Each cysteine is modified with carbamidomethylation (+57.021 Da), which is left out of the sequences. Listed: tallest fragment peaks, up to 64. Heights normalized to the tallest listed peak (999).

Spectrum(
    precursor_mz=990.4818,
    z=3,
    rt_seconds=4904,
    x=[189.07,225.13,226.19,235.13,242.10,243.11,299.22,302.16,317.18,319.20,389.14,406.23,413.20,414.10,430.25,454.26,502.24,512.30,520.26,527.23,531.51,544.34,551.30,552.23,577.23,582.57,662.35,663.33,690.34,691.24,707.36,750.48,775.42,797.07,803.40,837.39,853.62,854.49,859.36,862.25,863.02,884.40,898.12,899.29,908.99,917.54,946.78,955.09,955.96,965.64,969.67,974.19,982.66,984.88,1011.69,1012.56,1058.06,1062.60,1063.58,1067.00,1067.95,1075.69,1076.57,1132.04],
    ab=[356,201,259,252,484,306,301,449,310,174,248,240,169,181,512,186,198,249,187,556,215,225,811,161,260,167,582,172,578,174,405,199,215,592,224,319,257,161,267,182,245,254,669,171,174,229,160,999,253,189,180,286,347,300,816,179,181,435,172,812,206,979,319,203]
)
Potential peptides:
#1 MGIQNYIQLNAMAENDTPKSGAAPHLQG (99%)
PTMs: none
Bond coverage: 16 of 27
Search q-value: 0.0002
Observed mass: 2968.424 Da
Order not shown by the fragments: M1-G2, A11-M12, A13-T17, P18-K19, G21-A23, L26-G28
Peak labels:
955.09: y19 2+
1075.69: y21 2+
1011.69: y20 2+
1067.00: b19 2+
551.30: y5
898.12: y18 2+
797.07: y16 2+
690.34: b6-NH3
527.23: b5-NH3
430.25: b4
302.16: b3
1062.60: y11
707.36: b6
189.07: b2
837.39: y9
317.18: y3
299.22: y3-H2O
544.34: b5
803.40: b7-NH3
1132.04: y22 2+
750.48: y8
965.64: y10 or b27 3+
454.26: y4
1058.06: b19-H2O 2+
691.24: b6-NH3 isotope
1063.58: y11 isotope
413.20: b4-NH3
552.23: y5 isotope

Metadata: The study's record names Rhizobium sp. Leaf68 and Sphingomonas sp. Leaf257. Protease used: trypsin. Spectra from Orbitrap Fusion, fragmentation method HCD. Fragment tolerance: 0.5 m/z.